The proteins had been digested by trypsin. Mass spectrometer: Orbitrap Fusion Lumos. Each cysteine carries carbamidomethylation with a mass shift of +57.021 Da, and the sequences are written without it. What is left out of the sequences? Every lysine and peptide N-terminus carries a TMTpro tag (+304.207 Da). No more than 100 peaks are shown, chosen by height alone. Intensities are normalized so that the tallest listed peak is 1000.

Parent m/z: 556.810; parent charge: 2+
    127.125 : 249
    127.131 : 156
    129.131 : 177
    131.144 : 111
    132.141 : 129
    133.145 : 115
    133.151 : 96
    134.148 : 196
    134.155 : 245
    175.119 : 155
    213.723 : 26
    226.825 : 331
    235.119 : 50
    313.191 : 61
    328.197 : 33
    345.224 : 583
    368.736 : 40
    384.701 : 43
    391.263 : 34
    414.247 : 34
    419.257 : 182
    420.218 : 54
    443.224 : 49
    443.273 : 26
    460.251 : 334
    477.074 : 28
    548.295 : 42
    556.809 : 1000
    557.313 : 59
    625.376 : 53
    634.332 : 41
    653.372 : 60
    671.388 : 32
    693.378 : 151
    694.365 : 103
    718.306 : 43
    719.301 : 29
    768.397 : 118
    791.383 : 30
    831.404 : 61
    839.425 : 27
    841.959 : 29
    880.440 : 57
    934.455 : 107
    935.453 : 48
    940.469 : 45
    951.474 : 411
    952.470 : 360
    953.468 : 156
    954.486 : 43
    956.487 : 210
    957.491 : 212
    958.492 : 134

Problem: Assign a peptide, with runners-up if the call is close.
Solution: NPHN[Deamidated]AVR
P(correct): 98%

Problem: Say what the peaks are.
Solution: [(175.119, "y1"), (345.224, "y3"), (460.251, "y4"), (694.365, "y6"), (419.257, "b1"), (653.372, "b3"), (768.397, "b4"), (384.701, "b4^2+"), (839.425, "b5"), (420.218, "b5^2+"), (328.197, "y3-NH3"), (443.224, "y4-NH3"), (391.263, "a1"), (625.376, "a3"), (548.295, "precursor-NH3^2+"), (556.809, "precursor^2+"), (235.119, "int. PH"), (127.125, "reporter"), (127.131, "reporter"), (129.131, "reporter"), (131.144, "reporter"), (132.141, "reporter"), (133.145, "reporter"), (133.151, "reporter"), (134.148, "reporter"), (134.155, "reporter"), (557.313, "precursor^2+ 13C")]

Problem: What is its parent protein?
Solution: Small ribosomal subunit protein uS5 (rpsE, Q6MJ29), residues 133 to 139.

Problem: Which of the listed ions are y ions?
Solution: y1, y3, y4 and y6.

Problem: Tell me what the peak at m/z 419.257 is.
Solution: What appears at m/z 419.257 is b1, namely the first residue (N), charge 1+.

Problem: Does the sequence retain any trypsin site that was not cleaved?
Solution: No, none.